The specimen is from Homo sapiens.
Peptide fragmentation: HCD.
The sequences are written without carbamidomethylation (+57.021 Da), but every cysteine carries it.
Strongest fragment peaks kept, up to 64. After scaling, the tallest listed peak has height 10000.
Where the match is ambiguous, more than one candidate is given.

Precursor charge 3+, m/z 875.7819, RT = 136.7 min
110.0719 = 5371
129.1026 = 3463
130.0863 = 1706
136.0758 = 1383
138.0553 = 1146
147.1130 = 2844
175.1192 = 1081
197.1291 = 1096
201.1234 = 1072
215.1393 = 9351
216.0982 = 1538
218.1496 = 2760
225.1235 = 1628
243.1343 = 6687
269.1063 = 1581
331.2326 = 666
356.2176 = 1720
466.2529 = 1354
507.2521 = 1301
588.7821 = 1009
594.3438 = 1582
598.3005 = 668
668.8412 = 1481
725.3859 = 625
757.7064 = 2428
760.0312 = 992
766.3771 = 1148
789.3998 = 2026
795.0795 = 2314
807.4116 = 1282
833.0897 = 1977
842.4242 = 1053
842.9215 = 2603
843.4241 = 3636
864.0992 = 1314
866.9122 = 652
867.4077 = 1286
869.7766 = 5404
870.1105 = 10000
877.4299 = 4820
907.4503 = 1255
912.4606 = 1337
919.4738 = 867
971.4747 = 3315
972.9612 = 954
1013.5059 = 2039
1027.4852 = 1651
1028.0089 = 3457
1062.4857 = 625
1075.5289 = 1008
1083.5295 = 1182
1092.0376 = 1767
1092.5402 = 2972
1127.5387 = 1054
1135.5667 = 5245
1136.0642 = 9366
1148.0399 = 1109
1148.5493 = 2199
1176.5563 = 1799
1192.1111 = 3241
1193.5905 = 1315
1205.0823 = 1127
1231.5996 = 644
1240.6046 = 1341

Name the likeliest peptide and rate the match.
1. ELLSQLEETRHLYHSSQNELAK (99%)

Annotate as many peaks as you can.
precursor-NH3+++ 870.1105; y19++ isotope 1136.0642; a2 215.1393; b2 243.1343; precursor-H2O+++ 869.7766; imm H 110.0719; y19++ 1135.5667; y1-H2O 129.1026; y17++ 1028.0089; y16++ 971.4747; y20++ 1192.1111; y18++ isotope 1092.5402; y1 147.1130; y2 218.1496; b19++ isotope 1148.5493; y9 1013.5059; y7 789.3998; y10 1176.5563; y18++ 1092.0376; b3 356.2176; y1-NH3 130.0863; b2-H2O 225.1235; internal-SQ 216.0982; b11++ 668.8412; imm Y 136.0758; y9++ 507.2521; b18++ 1083.5295; b19++ 1148.0399; y2-NH3 201.1234; y14++ 842.4242; y10++ 588.7821; y3 331.2326; b21-NH3++ 1231.5996; b12++ 725.3859

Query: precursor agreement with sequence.
Calculation gives m/z 875.7804, hence an error of +1.7 ppm.

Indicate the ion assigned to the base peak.
The ion at m/z 870.1105 is precursor-NH3+++, corresponding to the whole peptide after loss of ammonia.

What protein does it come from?
Golgin subfamily B member 1 (GOLGB1, Q14789), residues 2288 to 2309.

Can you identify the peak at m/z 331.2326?
Ion: y3. m/z: 331.2326. Corresponds to the last 3 residues (LAK), charge 1+.